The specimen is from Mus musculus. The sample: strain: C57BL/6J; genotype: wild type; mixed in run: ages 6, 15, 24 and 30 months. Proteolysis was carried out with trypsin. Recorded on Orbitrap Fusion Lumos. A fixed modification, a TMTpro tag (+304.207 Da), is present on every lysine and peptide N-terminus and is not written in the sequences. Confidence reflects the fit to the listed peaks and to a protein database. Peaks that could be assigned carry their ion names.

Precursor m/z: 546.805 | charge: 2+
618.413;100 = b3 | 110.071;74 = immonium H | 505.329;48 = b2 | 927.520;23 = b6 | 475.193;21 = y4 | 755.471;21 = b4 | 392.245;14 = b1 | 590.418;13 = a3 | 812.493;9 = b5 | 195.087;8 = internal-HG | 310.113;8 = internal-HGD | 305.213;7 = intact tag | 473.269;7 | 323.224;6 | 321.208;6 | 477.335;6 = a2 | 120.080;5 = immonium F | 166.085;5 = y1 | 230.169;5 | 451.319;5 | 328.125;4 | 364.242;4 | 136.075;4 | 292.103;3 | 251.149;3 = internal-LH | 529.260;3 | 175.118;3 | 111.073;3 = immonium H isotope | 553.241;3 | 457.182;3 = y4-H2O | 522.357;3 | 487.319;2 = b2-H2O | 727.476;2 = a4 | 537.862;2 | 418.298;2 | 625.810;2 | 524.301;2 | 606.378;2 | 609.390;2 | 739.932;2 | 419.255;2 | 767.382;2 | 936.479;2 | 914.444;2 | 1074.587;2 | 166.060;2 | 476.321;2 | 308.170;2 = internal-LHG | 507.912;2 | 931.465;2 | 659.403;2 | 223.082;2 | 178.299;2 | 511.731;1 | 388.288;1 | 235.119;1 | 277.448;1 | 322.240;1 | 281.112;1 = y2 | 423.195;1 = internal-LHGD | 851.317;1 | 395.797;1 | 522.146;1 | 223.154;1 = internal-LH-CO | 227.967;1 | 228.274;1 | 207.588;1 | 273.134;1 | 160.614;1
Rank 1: SLLHGDF [tentative, 50%] or SLIHGDF [tentative, 50%]
Measured neutral mass: 1091.595 Da